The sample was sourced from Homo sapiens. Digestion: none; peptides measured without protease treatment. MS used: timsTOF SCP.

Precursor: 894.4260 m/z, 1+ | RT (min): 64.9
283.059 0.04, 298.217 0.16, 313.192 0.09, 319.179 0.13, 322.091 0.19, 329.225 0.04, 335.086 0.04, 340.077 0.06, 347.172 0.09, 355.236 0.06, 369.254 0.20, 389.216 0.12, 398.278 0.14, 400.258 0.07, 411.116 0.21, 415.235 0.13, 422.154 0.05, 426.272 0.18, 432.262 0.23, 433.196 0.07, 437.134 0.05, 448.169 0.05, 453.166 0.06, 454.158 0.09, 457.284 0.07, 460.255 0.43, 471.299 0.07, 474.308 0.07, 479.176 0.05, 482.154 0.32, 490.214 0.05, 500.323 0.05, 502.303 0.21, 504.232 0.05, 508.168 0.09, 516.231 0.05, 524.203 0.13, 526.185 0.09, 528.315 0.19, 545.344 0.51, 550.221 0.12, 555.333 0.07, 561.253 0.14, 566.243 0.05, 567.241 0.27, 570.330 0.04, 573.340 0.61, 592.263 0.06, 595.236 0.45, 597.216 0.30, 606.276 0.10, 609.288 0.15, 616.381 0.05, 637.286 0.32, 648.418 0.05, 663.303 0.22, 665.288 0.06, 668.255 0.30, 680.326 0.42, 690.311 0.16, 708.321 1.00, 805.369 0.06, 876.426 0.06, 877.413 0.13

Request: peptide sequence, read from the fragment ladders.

Taking the precursor at m/z 894.4260 with its charge of 1+, we get a neutral mass of 893.419 Da.

The y-ion series, read from the C-terminus, with a start of 19.018 (water plus a proton):
y ion 526.185: +507.167 = an unassigned stretch
y ion 597.216: +71.031 = A
y ion 668.255: +71.039 = A
The whole peptide (MH+) lies 226.17 above the last y ion, matching a gap consistent with L/I + L/I

b series from the N-terminal end, starting value H+ (1.007):
b ion 298.217: +297.210 = an unassigned stretch
b ion 369.254: +71.037 = A
b ion 426.272: +57.018 = G
b ion 573.340: +147.068 = F
Mass difference, last b ion to MH+ minus H2O: 303.08 = an unassigned stretch

From these steps alone: [gap 226.17]AAGF[gap 303.08].

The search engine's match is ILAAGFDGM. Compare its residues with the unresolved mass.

226.17 Da is IL, whose residues add up to 226.168.
303.08 Da is DGM, whose residues add up to 303.089.
The peptide's calculated mass is 893.432 Da.

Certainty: very likely, 90%
Labelled peaks: 573.340: b6+, 545.344: a6+, 668.255: y7+, 597.216: y6+, 369.254: b4+, 426.272: b5+, 298.217: b3+, 398.278: a5+, 877.413: precursor-NH3+, 508.168: y5-H2O+, 526.185: y5+, 347.172: int AAGF, 313.192: int LAAG, 555.333: b6-H2O+, 876.426: precursor-H2O+